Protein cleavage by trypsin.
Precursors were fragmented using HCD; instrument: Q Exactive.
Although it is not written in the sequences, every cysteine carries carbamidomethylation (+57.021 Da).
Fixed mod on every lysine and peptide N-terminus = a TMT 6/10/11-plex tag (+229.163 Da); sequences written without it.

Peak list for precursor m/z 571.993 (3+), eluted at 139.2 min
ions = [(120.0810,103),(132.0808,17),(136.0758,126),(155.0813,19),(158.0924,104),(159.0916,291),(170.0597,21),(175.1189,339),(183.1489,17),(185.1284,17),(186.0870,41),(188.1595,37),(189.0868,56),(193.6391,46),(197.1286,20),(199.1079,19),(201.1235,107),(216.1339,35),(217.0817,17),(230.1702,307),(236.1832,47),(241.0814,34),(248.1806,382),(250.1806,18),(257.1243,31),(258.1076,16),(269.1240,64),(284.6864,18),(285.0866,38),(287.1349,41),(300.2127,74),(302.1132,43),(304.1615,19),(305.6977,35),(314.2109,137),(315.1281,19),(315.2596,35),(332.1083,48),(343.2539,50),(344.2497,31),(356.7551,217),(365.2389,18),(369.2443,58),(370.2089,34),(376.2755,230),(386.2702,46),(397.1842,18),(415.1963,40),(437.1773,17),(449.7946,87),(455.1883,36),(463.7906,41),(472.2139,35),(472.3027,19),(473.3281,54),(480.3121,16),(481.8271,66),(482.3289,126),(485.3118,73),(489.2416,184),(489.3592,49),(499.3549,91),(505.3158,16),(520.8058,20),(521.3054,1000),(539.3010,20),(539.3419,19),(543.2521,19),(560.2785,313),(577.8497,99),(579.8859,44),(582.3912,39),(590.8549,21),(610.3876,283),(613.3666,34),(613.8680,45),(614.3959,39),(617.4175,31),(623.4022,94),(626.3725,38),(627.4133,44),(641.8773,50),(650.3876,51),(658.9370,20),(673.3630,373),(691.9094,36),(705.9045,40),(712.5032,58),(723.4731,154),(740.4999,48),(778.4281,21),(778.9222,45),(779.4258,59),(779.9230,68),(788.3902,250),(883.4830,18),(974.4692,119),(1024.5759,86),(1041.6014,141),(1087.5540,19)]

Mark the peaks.
y1 +R (175.12); y2 +E (304.16); y4 +GQ (489.24); y5 +A (560.28); y6 +I (673.36); y7 +D (788.39); y8 +W (974.47); y9 +L (1087.55); b1 +R (386.27); b1^2 (193.64); b2 +L (499.35); b2^2 (250.18); b3 +Q (627.41); b3^2 (314.21); b4 +L (740.50); b5^2 +W (463.79); b6 +D (1041.60); b6^2 (521.31); b7^2 +I (577.85); b8^2 +A (613.37); b9^2 +G (641.88); b10^2 +Q (705.90); y1-NH3 (158.09); y2-NH3 (287.13); y3-NH3 (415.20); y4-NH3 (472.21); y5-NH3 (543.25); b2-NH3 (482.33); b3-NH3 (610.39); b3-NH3^2 (305.70); b4-NH3 (723.47); b6-NH3 (1024.58); a4 (712.50); IA internal (185.13); GQ internal (186.09); AGQ internal (257.12); QE internal (258.11); WD internal (302.11); GQE internal (315.13); IAGQ internal (370.21); immonium W (159.09); whole tag (230.17); b8^2 M+1 (613.87)

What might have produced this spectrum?
1) RLQLWDIAGQER, 0.99

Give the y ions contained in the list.
y1, y2, y4, y5, y6, y7, y8 and y9.

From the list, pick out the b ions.
b1, b2, b3, b4, b5, b6, b7, b8, b9 and b10.